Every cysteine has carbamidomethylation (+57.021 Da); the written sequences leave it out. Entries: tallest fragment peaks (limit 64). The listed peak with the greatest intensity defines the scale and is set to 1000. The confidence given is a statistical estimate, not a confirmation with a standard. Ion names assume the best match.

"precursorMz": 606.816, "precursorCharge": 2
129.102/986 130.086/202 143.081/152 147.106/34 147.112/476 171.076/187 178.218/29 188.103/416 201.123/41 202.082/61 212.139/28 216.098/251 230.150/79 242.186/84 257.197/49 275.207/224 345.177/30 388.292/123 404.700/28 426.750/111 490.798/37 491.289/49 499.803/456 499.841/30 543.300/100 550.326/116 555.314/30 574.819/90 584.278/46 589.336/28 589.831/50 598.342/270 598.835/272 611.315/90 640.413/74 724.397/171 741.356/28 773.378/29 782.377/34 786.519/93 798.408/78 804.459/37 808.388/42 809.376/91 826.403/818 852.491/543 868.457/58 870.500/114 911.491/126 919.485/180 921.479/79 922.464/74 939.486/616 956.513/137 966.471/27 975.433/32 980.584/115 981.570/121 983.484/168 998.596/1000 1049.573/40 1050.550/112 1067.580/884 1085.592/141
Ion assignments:
147.112 y1
868.457 y7
983.484 y8
230.150 b2
345.177 b3
919.485 b8
129.102 y1-18
130.086 y1-17
804.459 y7-64
212.139 b2-18
574.819 precursor-64^2
Best hit: TKDGEKLFM(ox)K
Probability: 90%
Formula: C53H89N13O17S
Calculated monoisotopic mass: 1211.6220 Da
Share of listed intensity explained: 21%
Organism: Flavobacterium johnsoniae
Measured neutral mass: 1211.617 Da
Order not fixed by the main ion series: T1-K2, G4-F8
Further peaks fit a co-eluting peptide: NTPDRLEIKK (2+), giving b2 216.098, y2 275.207, y3 388.292, b5 584.278, y6 786.519, b7 826.403, b8 939.486, y8 998.596, b9 1067.580

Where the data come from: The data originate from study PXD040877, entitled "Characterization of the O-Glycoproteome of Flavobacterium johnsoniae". The sample originates from Flavobacterium johnsoniae UW101. The study characterises the O-glycoproteome of the gliding Bacteroidota bacterium Flavobacterium johnsoniae, identifying glycosylation sites and the major glycan structure. Cells were fractionated into membrane (cell envelope), soluble and culture fluid fractions. Each fraction was separated by SDS-PAGE into 12 bands and analysed. Sample details: strain: UW101; extract: SDS-PAGE gel bands, trypsin digest. Protein digestion was performed with trypsin. Mass spectrometer used: Orbitrap Fusion Lumos.